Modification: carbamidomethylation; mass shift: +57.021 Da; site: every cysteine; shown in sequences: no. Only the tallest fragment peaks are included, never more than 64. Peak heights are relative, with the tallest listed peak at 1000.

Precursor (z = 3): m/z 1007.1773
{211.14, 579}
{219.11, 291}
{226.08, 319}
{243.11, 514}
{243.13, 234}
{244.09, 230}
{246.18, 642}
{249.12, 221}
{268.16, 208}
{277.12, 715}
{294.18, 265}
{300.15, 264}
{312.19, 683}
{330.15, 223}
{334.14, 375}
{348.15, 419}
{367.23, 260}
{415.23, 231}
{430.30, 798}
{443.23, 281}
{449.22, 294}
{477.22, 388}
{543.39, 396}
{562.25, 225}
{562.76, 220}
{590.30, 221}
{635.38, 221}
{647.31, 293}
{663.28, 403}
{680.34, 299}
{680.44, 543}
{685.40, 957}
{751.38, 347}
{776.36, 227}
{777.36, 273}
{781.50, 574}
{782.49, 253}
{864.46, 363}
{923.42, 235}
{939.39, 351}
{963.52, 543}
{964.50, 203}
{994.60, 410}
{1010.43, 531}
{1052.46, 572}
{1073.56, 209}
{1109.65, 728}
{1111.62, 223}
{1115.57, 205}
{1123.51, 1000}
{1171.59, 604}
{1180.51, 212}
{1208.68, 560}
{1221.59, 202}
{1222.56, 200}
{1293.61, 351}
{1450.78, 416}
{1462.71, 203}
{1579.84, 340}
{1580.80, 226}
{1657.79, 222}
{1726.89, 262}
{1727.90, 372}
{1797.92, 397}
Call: LPTMFGEFEAVAFENQVDNVTHIALVK
Posterior probability: 90%
Lower-ranked matches: PLTMFGEFEAVAFENQVDNVTHIALVK, 10%
Chemical formula: C138H211N33O41S; Monoisotopic mass: 3018.5161 Da; Precursor error: -2.0 ppm; Protein match: Riboflavin biosynthesis protein RibBA (ribBA, A0A0K2G9V5); Protein's organism: Nitrospira moscoviensis; Observed mass: 3018.510 Da; Residues whose order the peaks leave open: L1-P2, N15-Q16, V17-D18, N19-V20, A24-L25, V26-K27
Peak assignments for the first candidate:
  246.18 y(2)
  430.30 y(4)
  543.39 y(5)
  680.44 y(6)
  781.50 y(7)
  994.60 y(9)
  1208.68 y(11)
  1450.78 y(13)
  1579.84 y(14)
  1726.89 y(15)
  1797.92 y(16)
  211.14 b(2)
  312.19 b(3)
  443.23 b(4)
  590.30 b(5)
  647.31 b(6)
  776.36 b(7)
  923.42 b(8)
  1052.46 b(9)
  1123.51 b(10)
  1222.56 b(11)
  1293.61 b(12)
  294.18 b(3)-H2O
  415.23 a(4)
  219.11 int. AF
  226.08 int. EN-H2O
  243.11 int. NQ
  244.09 int. EN
  249.12 int. EF-CO
  277.12 int. EF
  300.15 int. EAV
  330.15 int. PTM
  334.14 int. FGE
  348.15 int. FEA
  477.22 int. PTMF
  663.28 int. PTMFGE
  1727.90 y(15) 13C

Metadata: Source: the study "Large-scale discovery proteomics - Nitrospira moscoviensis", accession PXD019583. Biological source: Nitrospira moscoviensis. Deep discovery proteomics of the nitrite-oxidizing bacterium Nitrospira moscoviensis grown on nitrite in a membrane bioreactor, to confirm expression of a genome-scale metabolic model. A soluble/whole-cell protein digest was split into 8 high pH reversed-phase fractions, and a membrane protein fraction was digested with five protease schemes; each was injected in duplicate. Enzymatic digestion was performed using trypsin. The experiment used Q Exactive as its mass spectrometer.